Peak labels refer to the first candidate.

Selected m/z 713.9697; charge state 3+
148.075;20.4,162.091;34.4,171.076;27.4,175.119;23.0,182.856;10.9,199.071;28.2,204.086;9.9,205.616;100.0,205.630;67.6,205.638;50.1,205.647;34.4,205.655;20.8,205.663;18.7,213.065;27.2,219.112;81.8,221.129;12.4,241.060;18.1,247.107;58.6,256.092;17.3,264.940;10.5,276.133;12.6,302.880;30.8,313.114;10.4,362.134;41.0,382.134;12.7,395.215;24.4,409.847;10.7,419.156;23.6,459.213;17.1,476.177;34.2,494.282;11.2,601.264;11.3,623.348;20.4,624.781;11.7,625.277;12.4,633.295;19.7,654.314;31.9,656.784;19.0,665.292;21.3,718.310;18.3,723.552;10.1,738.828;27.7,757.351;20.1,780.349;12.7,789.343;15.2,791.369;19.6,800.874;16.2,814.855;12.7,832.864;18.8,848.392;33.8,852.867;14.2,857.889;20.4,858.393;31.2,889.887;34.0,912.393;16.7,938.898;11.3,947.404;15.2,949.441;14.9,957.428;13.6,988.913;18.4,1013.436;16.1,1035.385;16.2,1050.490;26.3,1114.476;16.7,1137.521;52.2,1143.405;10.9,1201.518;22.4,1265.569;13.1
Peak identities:
175.119 y1 +R
459.213 y3 +HM[+15.9949]
718.310 y5 +C[+57.0215]V
912.393 y7 +GH
1013.436 y8 +T
1114.476 y9 +T
1201.518 y10 +S
601.264 y10^2
665.292 y11^2 +Q
738.828 y12^2 +F
789.343 y13^2 +T
832.864 y14^2 +S
889.887 y16^2 +GG
947.404 y17^2 +D
247.107 b2 +[+26.0157]-YG
362.134 b3 +D
419.156 b4 +G
476.177 b5 +G
395.215 y3-64
494.282 y4-64
654.314 y5-64
791.369 y6-64
848.392 y7-64
949.441 y8-64
1050.490 y9-64
1137.521 y10-64
633.295 y11-64^2
656.784 y11-17^2
757.351 y13-64^2
780.349 y13-18^2
852.867 y15-17^2
857.889 y16-64^2
162.091 a1
219.112 a2
858.393 y16-64^2 M+1
ID: [+26.0157]-YGDGGSTFQSTTGHC[+57.0215]VHM[+15.9949]R [85%]; alternatively none of these [15%]
Modifications: an acetaldehyde adduct on the N-terminus, carbamidomethylation on C15 and oxidation on M18 | Monoisotopic mass: 2138.8898 Da | Error: -1.2 ppm | Matched intensity: 56% | Backbone bonds with an ion: 14 of 18 | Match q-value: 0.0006 | Protein's organism: Mus musculus

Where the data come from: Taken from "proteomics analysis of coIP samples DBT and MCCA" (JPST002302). Taxon: Mus musculus. The sample: treatment: IgG control pull-down. Digestion enzyme: trypsin. Acquired on Q Exactive with HCD.